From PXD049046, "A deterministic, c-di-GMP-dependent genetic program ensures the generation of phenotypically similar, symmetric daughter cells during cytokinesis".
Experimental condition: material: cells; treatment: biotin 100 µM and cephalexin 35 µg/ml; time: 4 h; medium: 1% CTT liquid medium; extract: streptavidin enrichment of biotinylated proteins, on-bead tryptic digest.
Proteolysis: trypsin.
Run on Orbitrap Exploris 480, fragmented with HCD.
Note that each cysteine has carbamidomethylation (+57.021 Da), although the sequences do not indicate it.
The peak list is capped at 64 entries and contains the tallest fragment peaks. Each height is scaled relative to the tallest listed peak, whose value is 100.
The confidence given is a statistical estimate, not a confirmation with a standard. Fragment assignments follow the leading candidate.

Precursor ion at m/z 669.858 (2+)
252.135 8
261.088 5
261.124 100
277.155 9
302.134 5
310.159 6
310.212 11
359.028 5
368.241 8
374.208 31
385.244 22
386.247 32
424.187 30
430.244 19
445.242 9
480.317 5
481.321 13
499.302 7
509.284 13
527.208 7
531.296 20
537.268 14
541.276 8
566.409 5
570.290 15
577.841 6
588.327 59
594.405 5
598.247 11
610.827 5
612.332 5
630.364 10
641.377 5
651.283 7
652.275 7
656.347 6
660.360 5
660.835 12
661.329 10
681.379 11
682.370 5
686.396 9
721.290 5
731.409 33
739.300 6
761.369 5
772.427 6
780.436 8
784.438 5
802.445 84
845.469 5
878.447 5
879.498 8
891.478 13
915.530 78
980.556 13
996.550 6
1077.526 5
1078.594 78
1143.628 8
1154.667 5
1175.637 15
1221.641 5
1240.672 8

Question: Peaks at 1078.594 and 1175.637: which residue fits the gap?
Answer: Here the gap is 97.043, a match for proline (P) with its residue mass of 97.053.

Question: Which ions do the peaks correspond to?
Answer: 430.244 y_3 +WPK | 531.296 y_4 +T | 630.364 y_5 +V | 731.409 y_6 +T | 802.445 y_7 +A | 915.530 y_8 +L | 1078.594 y_9 +Y | 1175.637 y_10 +P | 588.327 y_10^2 | 261.124 b_2 +YP | 424.187 b_3 +Y | 537.268 b_4 +L | 784.438 y_7-H2O | 277.155 internal YL | 374.208 internal PYL | 385.244 internal LATV | 445.242 internal PYLA

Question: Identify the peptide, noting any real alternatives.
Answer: YPYLATVTWPK
Assignment confidence: 99%

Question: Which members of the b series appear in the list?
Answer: b2, b3 and b4.